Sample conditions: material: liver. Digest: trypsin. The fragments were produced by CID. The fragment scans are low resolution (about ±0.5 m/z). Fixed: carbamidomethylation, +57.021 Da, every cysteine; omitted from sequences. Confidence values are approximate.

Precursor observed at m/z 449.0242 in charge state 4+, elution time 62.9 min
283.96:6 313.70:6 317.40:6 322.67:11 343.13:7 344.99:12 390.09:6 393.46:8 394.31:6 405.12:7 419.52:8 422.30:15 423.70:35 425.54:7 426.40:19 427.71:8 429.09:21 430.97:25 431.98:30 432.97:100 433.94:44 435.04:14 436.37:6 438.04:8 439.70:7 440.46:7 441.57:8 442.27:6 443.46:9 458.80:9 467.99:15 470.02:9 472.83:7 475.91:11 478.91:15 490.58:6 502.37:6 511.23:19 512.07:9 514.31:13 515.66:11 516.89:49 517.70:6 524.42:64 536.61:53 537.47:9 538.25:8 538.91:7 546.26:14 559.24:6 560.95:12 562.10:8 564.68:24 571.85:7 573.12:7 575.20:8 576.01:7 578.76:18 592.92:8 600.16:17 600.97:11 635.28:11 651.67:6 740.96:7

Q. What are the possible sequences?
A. RRPALGWLAQLLRSR
Match confidence: almost certain, 99%
Competing matches: none in contention

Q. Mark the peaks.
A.
  422.30 y7++
  478.91 y8++
  571.85 y9++
  740.96 y13++
  475.91 b8++
  514.31 y4-NH3+

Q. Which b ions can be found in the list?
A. b8.